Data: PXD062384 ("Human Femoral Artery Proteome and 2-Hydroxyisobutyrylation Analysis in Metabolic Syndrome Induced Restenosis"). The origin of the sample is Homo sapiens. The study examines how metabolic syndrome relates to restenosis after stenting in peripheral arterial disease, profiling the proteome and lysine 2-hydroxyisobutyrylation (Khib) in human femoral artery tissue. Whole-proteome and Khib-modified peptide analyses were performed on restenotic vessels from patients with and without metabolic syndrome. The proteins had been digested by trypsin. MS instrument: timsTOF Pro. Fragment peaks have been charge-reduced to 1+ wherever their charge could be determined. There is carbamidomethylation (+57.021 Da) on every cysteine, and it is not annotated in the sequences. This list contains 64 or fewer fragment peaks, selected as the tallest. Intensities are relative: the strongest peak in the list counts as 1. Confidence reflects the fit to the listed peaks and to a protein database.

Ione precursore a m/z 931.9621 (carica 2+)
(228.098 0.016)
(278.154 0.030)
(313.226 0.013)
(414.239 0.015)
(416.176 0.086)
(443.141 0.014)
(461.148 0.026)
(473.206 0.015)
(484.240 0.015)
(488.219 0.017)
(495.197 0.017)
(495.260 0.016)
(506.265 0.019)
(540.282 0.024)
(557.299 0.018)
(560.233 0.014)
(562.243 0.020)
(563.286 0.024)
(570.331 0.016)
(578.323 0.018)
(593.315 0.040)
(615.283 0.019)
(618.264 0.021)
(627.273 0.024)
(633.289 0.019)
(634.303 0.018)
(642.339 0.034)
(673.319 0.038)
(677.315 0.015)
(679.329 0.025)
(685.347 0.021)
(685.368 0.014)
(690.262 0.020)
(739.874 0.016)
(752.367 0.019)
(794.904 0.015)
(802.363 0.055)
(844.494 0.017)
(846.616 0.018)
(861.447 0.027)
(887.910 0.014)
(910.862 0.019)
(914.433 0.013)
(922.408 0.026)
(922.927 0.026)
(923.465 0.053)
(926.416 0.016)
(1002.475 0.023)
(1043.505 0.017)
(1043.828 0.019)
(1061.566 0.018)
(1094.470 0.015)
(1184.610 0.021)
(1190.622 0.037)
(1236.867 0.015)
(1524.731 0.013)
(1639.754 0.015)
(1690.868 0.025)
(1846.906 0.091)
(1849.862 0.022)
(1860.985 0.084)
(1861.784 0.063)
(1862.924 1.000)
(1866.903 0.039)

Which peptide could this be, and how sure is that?
- GDKDGSLEVTGQLGEVMK [0.99]

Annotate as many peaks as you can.
278.154 [y2]; 506.265 [y4]; 563.286 [y5]; 861.447 [y8]; 1061.566 [y10]; 1190.622 [y11]; 1690.868 [y16]; 416.176 [b4]; 473.206 [b5]; 560.233 [b6]; 673.319 [b7]; 802.363 [b8]; 1002.475 [b10]; 679.329 [b14++]; 923.465 [precursor-NH3++]; 1862.924 [precursor]

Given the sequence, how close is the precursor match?
Compared with the calculated m/z (931.9618), the error amounts to +0.3 ppm.

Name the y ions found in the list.
y2, y4, y5, y8, y10, y11 and y16.

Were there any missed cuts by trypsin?
The number of missed sites is 1: after K3.